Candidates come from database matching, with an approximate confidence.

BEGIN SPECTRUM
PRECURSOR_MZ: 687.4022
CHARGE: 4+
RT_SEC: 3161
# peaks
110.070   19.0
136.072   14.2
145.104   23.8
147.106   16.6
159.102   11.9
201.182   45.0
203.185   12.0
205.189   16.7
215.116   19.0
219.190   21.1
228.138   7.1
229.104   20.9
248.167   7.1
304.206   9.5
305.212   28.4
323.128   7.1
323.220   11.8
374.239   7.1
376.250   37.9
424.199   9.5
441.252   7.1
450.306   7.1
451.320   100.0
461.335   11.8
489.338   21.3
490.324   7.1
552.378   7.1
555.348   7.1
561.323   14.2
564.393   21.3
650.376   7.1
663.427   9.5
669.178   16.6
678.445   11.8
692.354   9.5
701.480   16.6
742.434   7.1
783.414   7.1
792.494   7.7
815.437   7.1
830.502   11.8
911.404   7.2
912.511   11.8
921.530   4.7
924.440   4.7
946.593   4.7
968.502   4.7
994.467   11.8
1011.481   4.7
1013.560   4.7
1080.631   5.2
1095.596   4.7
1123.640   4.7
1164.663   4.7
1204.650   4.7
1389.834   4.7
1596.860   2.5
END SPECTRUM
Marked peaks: 305.21 tag ion, 376.25 b1+, 451.32 y1+, 461.34 a2+, 489.34 b2+, 564.39 y2+, 650.38 b9++, 678.45 y3+, 701.48 b4+, 742.43 b11++, 792.49 y4+, 912.51 b14-H2O++, 921.53 b14++
Likeliest peptide: (itraq8)-ALIVEPSRELAEQTLNNIK(itraq8) 99%
PTMs: an iTRAQ 8-plex tag on the N-terminus and an iTRAQ 8-plex tag on K19; Calculated monoisotopic mass: 2745.5850 Da; Explained intensity: 38%; Observed mass: 2745.580 Da

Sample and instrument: Sample species: Homo sapiens. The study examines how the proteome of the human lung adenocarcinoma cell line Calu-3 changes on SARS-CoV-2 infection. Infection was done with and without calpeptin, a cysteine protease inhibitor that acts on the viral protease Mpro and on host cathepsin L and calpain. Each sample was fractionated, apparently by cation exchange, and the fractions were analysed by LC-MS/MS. Sample conditions: strain: Calu-3; material: cells. The digesting enzyme was trypsin. Source instrument: TripleTOF 5600.